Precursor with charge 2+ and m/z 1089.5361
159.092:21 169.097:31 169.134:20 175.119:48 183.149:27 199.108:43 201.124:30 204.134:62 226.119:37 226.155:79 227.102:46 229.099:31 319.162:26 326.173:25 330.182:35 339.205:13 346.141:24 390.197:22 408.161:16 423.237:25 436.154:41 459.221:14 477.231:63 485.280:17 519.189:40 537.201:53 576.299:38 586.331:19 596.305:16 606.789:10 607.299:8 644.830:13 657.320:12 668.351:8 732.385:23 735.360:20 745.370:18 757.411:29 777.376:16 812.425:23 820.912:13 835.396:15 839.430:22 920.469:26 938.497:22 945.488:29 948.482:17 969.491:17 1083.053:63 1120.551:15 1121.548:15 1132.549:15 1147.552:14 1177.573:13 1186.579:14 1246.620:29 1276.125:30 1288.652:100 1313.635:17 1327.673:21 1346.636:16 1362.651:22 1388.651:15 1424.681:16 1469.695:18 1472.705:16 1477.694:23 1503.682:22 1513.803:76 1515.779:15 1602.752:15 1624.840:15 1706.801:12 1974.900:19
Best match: (+42.01)-MDFTQPKPATALCGVVSADGK
Posterior probability: 0.99
Bonds covered: 16 of 20; Organism: Mus musculus; Precursor neutral mass: 2177.058 Da; Stretches of unproven order: M1-D2, P6-K7, T10-A11, G20-K21
Interpreted peaks: 169.097 int. PA; 204.134 y2; 226.119 int. QP; 226.155 int. PK; 319.162 y3; 390.197 y4; 408.161 a3; 436.154 b3; 459.221 y5-H2O; 477.231 y5; 519.189 b4-H2O; 537.201 b4; 576.299 y6; 596.305 y13^2; 606.789 b11-H2O^2; 644.830 y14^2; 732.385 y8; 757.411 y16^2; 812.425 y17-H2O^2; 835.396 y9; 945.488 y19^2; 948.482 y10; 1120.551 y12; 1121.548 y12 isotope; 1288.652 y14; 1503.682 b14; 1513.803 y16; 1602.752 b15; 1624.840 y17-NH3; 1974.900 b19

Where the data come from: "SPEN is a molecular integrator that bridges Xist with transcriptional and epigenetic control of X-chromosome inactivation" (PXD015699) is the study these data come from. In terms of species, the sample is from Mus musculus. The sample: material: nuclear extract; extract: GFP-trap immunoprecipitate. Proteolytic enzyme: trypsin. For these measurements the instrument was Q Exactive HF-X and fragmentation was done by HCD.